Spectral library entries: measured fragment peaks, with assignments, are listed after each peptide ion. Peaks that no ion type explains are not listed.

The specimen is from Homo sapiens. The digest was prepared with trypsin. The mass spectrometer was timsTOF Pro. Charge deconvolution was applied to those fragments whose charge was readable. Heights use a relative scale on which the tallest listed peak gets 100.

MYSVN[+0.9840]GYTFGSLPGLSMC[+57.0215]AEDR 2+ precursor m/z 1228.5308
mz:290.151 ab:2 = y2+;
mz:364.131 ab:2 = b3-H2O+;
mz:382.141 ab:2 = b3+;
mz:463.201 ab:9 = b4-H2O+;
mz:596.241 ab:3 = b5+;
mz:635.256 ab:1 = b6-H2O+;
mz:650.254 ab:3 = y5+;
mz:653.268 ab:2 = b6+;
mz:781.295 ab:4 = y6+;
mz:798.316 ab:2 = b7-H2O+;
mz:816.322 ab:3 = b7+;
mz:868.330 ab:11 = y7+;
mz:899.361 ab:2 = b8-H2O+;
mz:1029.452 ab:1 = y19-NH3++;
mz:1038.436 ab:1 = y9+;
mz:1135.491 ab:25 = y10+;
mz:1163.006 ab:1 = y21++;
mz:1190.474 ab:1 = b11-H2O+;
mz:1248.572 ab:3 = y11+;
mz:1303.582 ab:1 = b12-H2O+;
mz:1304.566 ab:2 = b12-NH3+;
mz:1321.585 ab:1 = b12+;
mz:1335.613 ab:3 = y12+;
mz:1392.646 ab:1 = y13+;
mz:1588.746 ab:2 = b15+;
mz:2161.971 ab:10 = y20+;
mz:2456.068 ab:100 = precursor+
Match confidence: secure